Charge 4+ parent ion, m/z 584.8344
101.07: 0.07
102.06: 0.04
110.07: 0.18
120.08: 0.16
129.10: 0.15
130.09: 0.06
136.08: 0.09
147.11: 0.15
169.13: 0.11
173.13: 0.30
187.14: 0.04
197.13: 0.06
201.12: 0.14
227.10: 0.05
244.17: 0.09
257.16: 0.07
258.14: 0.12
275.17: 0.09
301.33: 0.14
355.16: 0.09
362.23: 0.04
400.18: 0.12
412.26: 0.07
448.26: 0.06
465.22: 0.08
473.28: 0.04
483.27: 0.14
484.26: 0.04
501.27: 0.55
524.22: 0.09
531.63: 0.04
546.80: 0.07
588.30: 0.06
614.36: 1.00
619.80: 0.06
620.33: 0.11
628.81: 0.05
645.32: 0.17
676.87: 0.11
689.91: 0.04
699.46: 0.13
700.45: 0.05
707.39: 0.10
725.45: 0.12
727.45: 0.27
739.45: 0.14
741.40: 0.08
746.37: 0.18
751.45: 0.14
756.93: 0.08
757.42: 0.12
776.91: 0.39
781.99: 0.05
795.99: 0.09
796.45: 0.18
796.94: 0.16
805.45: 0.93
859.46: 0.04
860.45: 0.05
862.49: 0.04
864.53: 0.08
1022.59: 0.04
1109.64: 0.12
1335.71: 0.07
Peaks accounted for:
m/z 614.36: b6
m/z 805.45: y15++
m/z 501.27: b5
m/z 173.13: internal VT-CO
m/z 727.45: b7
m/z 746.37: y7
m/z 796.45: y15-H2O++
m/z 645.32: y6
m/z 796.94: y15-NH3++
m/z 147.11: y1
m/z 129.10: y1-H2O
m/z 739.45: b14++
m/z 483.27: b5-H2O
m/z 201.12: internal VT
m/z 757.42: y14++ iso1
m/z 258.14: y2-NH3
m/z 169.13: internal PV-CO
m/z 707.39: y13++
m/z 275.17: y2
m/z 795.99: b15++
m/z 355.16: internal PEQ
m/z 756.93: y14++
m/z 101.07: Imm-Q
m/z 257.16: y2-H2O
m/z 197.13: internal PV
m/z 130.09: y1-NH3
m/z 588.30: y5
m/z 227.10: internal PE
m/z 859.46: y8
m/z 473.28: a5
m/z 102.06: Imm-E
m/z 689.91: b13++
m/z 1022.59: b20-H2O++
Leading candidate: RGVTSILPVLREGVLTGSPEQK
Reliability: 0.90
Chemical formula: C102H178N30O32
Calculated mass: 2335.3223 Da
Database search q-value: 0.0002
Source protein: Stalled ribosome sensor GCN1 (Gcn1, E9PVA8)
Location: 2259-2280
Observed mass: 2335.308 Da
Residues the ladder does not order: R1-S5, L10-G13, S18-E20

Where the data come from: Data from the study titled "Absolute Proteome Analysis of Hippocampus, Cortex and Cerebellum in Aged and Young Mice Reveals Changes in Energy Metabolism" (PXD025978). Sample source (organism): Mus musculus. Sample details: strain: C57BL/10J; extract: SDS lysate, MED FASP LysC and trypsin digest. Enzymatic digestion was performed using trypsin. Fragment spectra were generated by HCD and measured on Q Exactive HF.